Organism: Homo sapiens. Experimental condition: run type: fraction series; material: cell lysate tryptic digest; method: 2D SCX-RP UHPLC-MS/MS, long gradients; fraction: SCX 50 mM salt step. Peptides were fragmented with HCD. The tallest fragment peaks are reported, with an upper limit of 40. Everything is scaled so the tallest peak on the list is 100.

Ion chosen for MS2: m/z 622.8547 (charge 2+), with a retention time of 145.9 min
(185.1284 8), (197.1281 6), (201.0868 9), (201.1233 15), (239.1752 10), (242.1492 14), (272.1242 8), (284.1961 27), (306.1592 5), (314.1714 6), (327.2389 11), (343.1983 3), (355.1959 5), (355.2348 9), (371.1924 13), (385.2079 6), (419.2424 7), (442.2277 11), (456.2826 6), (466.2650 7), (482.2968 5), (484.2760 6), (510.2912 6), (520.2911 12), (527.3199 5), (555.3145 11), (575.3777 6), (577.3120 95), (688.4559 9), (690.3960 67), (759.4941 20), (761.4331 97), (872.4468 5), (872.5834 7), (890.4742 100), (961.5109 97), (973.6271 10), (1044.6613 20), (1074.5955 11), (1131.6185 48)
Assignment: IGLAEALGTLMR
Confidence: 99%
Molecular formula: C54H97N15O16S | Calculated mass: 1243.6958 Da | Matched intensity: 84% | Bonds covered: 10 of 11 | Organism: Homo sapiens
Peak annotations: 185.1284 int. LA, 201.0868 int. AE, 242.1492 int. GLA, 272.1242 int. AEA, 284.1961 b3+, 306.1592 y2+, 314.1714 int. LAE, 327.2389 a4+, 343.1983 int. ALGT, 355.2348 b4+, 371.1924 int. GLAE, 385.2079 int. LAEA, 419.2424 y3+, 456.2826 a5+, 466.2650 b5-H2O+, 484.2760 b5+, 520.2911 y4+, 527.3199 a6+, 555.3145 b6+, 577.3120 y5+, 690.3960 y6+, 761.4331 y7+, 890.4742 y8+, 961.5109 y9+, 1074.5955 y10+, 1131.6185 y11+